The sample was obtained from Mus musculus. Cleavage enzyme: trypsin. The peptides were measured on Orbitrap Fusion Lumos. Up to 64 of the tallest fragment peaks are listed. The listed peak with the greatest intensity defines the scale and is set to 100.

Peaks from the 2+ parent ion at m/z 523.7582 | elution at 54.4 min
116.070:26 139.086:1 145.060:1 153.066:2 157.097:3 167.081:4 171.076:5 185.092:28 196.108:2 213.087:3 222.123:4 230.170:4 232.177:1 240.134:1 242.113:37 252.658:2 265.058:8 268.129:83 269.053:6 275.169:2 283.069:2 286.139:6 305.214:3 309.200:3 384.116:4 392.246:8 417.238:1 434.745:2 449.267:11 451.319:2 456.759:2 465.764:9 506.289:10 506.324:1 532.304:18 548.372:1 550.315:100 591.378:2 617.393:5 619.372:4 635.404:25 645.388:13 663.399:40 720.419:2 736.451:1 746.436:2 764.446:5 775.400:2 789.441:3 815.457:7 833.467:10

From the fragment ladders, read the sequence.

With a charge of 2+, the precursor at m/z 523.7582 amounts to 1045.502 Da as a neutral molecule.

y ladder (C-terminus first), start = water + proton (19.018):
y1 116.070: +97.052 = P
y2 283.069: +166.999 = S(+79.97)
y3 384.116: +101.047 = T
Delta mass, final y ion to intact peptide (MH+): 662.39 = a stretch of undetermined residues

b-ion ladder, read starting at the N-terminus, from a single proton (1.007):
b1 392.246: +391.239 = S with the terminal +304.21
b2 449.267: +57.021 = G
b3 550.315: +101.048 = T
b4 663.399: +113.084 = L/I
b5 764.446: +101.047 = T
Delta mass, final b ion to full peptide (MH+ minus water): 264.05 = a stretch of undetermined residues

It matches [TMTpro]-SGTITS[Phospho]P, which is 1045.502 Da by calculation. These steps cannot tell L from I.

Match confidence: high
Fragment assignments: y1 (116.070); y2-H3PO4 (185.092); y2-H2O (265.058); TS[Phospho] internal (269.053); y2 (283.069); y3-H3PO4 (286.139); whole tag (305.214); y3 (384.116); b1 (392.246); b2 (449.267); b3-H2O (532.304); b3 (550.315); a4 (635.404); b4-H2O (645.388); b4 (663.399); a5 (736.451); b5-H2O (746.436); b5 (764.446); b6-H3PO4 (833.467)